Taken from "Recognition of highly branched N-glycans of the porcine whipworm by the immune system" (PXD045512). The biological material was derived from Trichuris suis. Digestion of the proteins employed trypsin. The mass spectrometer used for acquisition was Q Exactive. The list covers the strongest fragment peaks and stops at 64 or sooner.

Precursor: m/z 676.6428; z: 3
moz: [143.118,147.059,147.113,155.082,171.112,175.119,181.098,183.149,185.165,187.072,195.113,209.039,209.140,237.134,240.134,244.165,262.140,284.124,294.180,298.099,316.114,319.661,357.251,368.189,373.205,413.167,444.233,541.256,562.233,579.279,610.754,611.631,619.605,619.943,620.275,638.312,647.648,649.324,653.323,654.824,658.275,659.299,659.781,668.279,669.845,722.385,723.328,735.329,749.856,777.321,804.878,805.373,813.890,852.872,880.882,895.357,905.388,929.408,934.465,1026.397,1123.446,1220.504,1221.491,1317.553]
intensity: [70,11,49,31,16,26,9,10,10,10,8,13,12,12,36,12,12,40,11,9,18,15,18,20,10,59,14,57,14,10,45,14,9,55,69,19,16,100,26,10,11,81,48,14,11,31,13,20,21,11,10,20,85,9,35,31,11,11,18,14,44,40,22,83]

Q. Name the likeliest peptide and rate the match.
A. GIPGEEKPPPMC[+57.0215]GHC[+57.0215]SFK
Match confidence: 99%

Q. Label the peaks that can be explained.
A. 1317.553: y11; 143.118: a2; 620.275: y16+++ isotope; 413.167: PGEE internal; 619.943: y16+++; 147.113: y1; 610.754: y10++; 1123.446: y9; 1220.504: y10; 284.124: PGE internal; 880.882: y15++; 895.357: y7; 735.329: y6; 638.312: PGEEKP internal; 316.114: GEE internal; 171.112: b2; 444.233: b9-H2O++; 562.233: y9++; 1026.397: y8; 723.328: y12++; 929.408: y16++; 294.180: y2